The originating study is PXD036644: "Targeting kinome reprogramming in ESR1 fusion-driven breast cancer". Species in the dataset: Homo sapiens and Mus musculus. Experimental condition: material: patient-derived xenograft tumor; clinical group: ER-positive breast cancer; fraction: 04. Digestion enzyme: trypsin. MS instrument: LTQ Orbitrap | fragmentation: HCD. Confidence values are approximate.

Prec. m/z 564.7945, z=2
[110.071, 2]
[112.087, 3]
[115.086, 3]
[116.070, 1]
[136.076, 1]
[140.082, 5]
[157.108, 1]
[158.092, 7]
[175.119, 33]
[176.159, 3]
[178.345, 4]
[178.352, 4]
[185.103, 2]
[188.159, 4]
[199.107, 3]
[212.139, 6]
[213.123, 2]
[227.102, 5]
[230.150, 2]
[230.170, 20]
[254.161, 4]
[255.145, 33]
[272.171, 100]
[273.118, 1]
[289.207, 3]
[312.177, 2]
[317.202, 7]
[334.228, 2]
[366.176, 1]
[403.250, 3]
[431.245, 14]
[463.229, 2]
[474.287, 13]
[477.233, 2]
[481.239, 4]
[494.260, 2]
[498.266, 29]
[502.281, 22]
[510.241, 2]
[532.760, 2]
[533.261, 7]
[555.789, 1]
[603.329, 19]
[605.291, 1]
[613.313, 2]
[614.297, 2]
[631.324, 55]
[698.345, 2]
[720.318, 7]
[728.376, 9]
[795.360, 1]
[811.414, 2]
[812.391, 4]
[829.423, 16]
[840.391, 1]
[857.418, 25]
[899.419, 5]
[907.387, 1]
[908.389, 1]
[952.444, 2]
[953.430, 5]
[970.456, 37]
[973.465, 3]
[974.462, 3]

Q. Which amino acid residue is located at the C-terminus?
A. Arginine [R].

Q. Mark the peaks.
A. {"y1 +R": 175.119, "y2 +P": 272.171, "y4 +PE": 498.266, "y6 +AE": 698.345, "y7 +N": 812.391, "b1 +[+229.1629]-S": 317.202, "b2 +N": 431.245, "b3 +A": 502.281, "b4 +E": 631.324, "b5 +P": 728.376, "b6 +E": 857.418, "y1-H2O": 157.108, "y1-NH3": 158.092, "y2-H2O": 254.161, "y2-NH3": 255.145, "y4-NH3": 481.239, "y7-NH3": 795.360, "b4-H2O": 613.313, "b4-NH3": 614.297, "b6-NH3": 840.391, "a1": 289.207, "a2": 403.250, "a3": 474.287, "a4": 603.329, "a6": 829.423, "precursor-H2O++": 555.789, "internal EP-CO": 199.107, "internal EP": 227.102, "imm R-NH3": 112.087, "tag ion": 230.170}

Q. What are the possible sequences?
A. [+229.1629]-SNAEPEPR
Conf.: very strong

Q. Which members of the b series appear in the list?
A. b1, b2, b3, b4, b5 and b6.

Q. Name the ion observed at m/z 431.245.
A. At m/z 431.245 the ion is b2, which denotes the first 2 residues (SN), charge 1+.

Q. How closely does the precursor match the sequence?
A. The expected m/z is 564.7960, making the error -2.6 ppm.